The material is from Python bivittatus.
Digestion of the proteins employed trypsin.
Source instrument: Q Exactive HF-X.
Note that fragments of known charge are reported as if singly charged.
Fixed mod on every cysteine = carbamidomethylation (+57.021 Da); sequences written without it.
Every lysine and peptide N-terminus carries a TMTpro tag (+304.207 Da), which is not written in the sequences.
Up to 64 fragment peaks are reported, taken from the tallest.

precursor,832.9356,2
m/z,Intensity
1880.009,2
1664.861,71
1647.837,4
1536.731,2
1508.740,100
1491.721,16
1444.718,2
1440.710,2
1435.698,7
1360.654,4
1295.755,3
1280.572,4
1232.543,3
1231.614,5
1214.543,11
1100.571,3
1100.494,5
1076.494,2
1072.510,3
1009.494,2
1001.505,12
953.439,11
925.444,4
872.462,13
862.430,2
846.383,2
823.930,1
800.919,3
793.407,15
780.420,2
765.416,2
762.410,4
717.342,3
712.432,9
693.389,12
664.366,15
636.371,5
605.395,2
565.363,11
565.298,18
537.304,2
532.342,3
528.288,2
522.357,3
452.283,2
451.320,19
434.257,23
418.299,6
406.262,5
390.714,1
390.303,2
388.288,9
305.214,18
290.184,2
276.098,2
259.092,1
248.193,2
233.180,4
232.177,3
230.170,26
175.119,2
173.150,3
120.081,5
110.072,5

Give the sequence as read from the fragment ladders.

Precursor (2+) at m/z 832.9356: neutral mass 1663.857 Da.

y ions: C-terminus first, starting mass water plus a proton (19.018):
y1 451.320: +432.302 = K(+304.21)
y2 565.363: +114.043 = N
y3 712.432: +147.069 = F
y4 872.462: +160.030 = C(+57.02)
y5 1001.505: +129.043 = E
y6 1100.571: +99.066 = V
y7 1231.614: +131.043 = M
What remains between the final y ion and the whole peptide (MH+)? 433.25 = E with the terminal +304.21

For the b series, read from the N-terminus and start from a proton (1.007):
b1 434.257: +433.250 = E with the terminal +304.21
b2 565.298: +131.041 = M
b3 664.366: +99.068 = V
b4 793.407: +129.041 = E
b5 953.439: +160.032 = C(+57.02)
b7 1214.543: +261.104 = possibly F + N
Interval from the last b ion to the full peptide (MH+ less H2O): 432.31 = K(+304.21)

matched_peptide = EMVECFNK; calculated_mass = 1663.856 Da.

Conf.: 0.99
Assigned peaks: 120.081 imm F, 305.214 tag ion, 406.262 a1, 434.257 b1, 451.320 y1, 537.304 a2, 565.298 b2, 565.363 y2, 636.371 a3, 664.366 b3, 712.432 y3, 765.416 a4, 793.407 b4, 823.930 p-H2O^2, 872.462 y4, 925.444 a5, 953.439 b5, 1001.505 y5, 1100.571 y6, 1214.543 b7, 1231.614 y7, 1664.861 p